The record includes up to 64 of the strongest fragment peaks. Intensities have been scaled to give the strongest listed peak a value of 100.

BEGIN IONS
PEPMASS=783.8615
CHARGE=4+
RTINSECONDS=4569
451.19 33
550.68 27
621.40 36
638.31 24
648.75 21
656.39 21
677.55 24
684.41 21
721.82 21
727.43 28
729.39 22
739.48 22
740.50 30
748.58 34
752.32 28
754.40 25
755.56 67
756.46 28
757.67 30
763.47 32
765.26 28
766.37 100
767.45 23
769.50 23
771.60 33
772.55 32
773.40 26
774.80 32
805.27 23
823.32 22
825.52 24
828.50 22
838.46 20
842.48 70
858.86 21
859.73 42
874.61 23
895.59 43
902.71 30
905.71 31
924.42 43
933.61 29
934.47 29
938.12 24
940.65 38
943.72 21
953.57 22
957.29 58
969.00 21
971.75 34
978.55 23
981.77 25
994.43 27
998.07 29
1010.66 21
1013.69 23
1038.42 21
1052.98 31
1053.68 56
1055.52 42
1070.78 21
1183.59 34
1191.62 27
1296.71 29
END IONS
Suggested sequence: NAMNAAALASIYEQIGEMEMGNAMGIFER
ID confidence: highly likely
Other candidates: none close
PTMs: none; Molecular formula: C132H210N36O44S4; Precursor mass error: -0.5 ppm; Cleavages seen: 9 of 28; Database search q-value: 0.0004; Observed mass: 3131.417 Da; Order not shown by the fragments: N1-A9, S10-I11, E13-E17, M18-M20, G21-N22, G25-I26, F27-R29
Peak assignments: y5 (621.40) | y17++ (971.75) | y3 (451.19) | y18++ (1052.98) | y6 (752.32) | b12 (1191.62) | y9 (994.43) | b17++ (874.61) | a8 (729.39) | b8-H2O (739.48) | b9 (828.50) | y7 (823.32)

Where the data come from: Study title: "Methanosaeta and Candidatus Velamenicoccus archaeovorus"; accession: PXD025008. Recorded for this sample: run type: fraction series; organism: Methanosaeta and Candidatus Velamenicoccus archaeovorus (enrichment culture); material: cells; medium: methanogenic medium with limonene as carbon source; fraction: gel slice 10. Digest: trypsin. MS/MS on LTQ Orbitrap Velos, fragmentation by CID. Expect fragment mass errors of up to 0.5 m/z.